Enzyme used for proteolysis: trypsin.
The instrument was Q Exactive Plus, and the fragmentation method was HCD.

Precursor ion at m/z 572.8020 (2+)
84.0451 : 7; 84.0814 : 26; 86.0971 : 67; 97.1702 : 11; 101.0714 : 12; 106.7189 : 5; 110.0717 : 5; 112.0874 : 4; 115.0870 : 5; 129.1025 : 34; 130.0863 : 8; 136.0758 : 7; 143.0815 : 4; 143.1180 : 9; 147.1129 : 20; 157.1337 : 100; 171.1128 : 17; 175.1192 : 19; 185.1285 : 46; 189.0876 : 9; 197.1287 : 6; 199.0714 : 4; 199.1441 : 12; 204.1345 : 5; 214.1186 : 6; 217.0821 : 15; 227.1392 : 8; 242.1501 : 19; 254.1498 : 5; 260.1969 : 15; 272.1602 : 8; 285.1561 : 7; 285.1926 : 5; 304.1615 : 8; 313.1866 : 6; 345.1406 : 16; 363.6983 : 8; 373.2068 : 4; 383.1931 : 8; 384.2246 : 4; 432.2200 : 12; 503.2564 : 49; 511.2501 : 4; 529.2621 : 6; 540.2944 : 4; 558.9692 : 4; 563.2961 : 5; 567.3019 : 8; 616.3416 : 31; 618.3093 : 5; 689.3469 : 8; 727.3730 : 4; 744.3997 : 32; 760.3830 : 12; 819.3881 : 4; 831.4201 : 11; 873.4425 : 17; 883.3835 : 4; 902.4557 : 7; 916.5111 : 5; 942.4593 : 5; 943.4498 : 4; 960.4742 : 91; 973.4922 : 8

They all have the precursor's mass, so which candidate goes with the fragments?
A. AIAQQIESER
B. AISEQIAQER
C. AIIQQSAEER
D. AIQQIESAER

(B)
Matched b and y ion counts: 5 for A, 11 for B, 4 for C and 5 for D.

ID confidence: 0.99
Interpreted peaks:
- immonium E-H2O, 84.0451
- immonium L/I, 86.0971
- immonium Q, 101.0714
- immonium R-NH3, 112.0874
- a_2, 157.1337
- y_1, 175.1192
- b_2, 185.1285
- internal SE-CO, 189.0876
- internal SE-H2O, 199.0714
- internal SE, 217.0821
- b_3-H2O, 254.1498
- b_3, 272.1602
- y_2, 304.1615
- internal SEQ, 345.1406
- y_6-H2O++, 363.6983
- b_4-H2O, 383.1931
- y_3, 432.2200
- y_4, 503.2564
- b_5-H2O, 511.2501
- b_5, 529.2621
- y_5, 616.3416
- y_6-NH3, 727.3730
- y_6, 744.3997
- y_7, 873.4425
- y_8-H2O, 942.4593
- y_8-NH3, 943.4498
- y_8, 960.4742
Apparently also in the isolation window: VAAAAAADAEVGK/2 at m/z 572.31, with y_1 147.1129, b_2 171.1128, y_2 204.1345, b_3 242.1501, b_4 313.1866, b_5 384.2246, y_6 618.3093, y_7 689.3469, y_8 760.3830, y_9 831.4201, y_10 902.4557, y_11 973.4922